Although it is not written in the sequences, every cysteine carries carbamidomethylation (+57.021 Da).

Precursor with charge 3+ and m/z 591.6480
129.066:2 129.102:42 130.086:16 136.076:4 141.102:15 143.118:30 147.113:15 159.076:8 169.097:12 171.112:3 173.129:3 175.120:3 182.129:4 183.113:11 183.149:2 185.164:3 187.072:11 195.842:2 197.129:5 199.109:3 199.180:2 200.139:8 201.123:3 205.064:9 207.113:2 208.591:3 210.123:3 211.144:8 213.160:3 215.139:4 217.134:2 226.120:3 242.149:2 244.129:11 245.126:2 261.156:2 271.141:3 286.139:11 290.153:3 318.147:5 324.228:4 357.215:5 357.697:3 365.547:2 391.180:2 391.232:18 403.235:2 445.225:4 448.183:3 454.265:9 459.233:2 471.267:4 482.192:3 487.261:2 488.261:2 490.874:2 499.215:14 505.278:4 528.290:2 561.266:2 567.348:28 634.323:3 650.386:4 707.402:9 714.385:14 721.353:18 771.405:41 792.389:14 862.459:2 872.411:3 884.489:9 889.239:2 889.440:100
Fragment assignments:
- 147.11: y1
- 391.23: y3
- 505.28: y4
- 634.32: y5
- 721.35: y6
- 792.39: y7
- 889.44: y8
- 445.23: y8++
- 244.13: b2
- 454.27: b4
- 567.35: b5
- 714.39: b6
- 357.70: b6++
- 771.41: b7
- 884.49: b8
- 129.10: y1-H2O
- 130.09: y1-NH3
- 872.41: y8-NH3
- 226.12: b2-H2O
- 650.39: b6-CH4SO
- 141.10: PA-CO internal
- 143.12: GI-CO internal
- 159.08: AS internal
- 169.10: PA internal
- 171.11: GI internal
- 183.15: PL-CO internal
- 205.06: M(ox)G internal
- 211.14: PL internal
- 217.13: PF-CO internal
- 245.13: PF internal
- 318.15: LM(ox)G internal
- 324.23: PLL internal
- 499.22: PASEN internal
Sequences that fit:
  KDPLLM(ox)GIPASENPFK (confident, 99%)
Molecular formula: C80H129N19O24S
Precursor error: +2.4 ppm
Backbone bonds with an ion: 12 of 15
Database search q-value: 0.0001
Precursor neutral mass: 1771.922 Da

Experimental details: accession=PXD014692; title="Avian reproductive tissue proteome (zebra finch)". Origin (species): Taeniopygia guttata. Conditions of this sample: run type: fraction series; extract: RIPA buffer protein extract, SDS-PAGE in-gel tryptic digest. Proteins were proteolysed with trypsin. The measurements used Q Exactive as the mass spectrometer and HCD for fragmentation.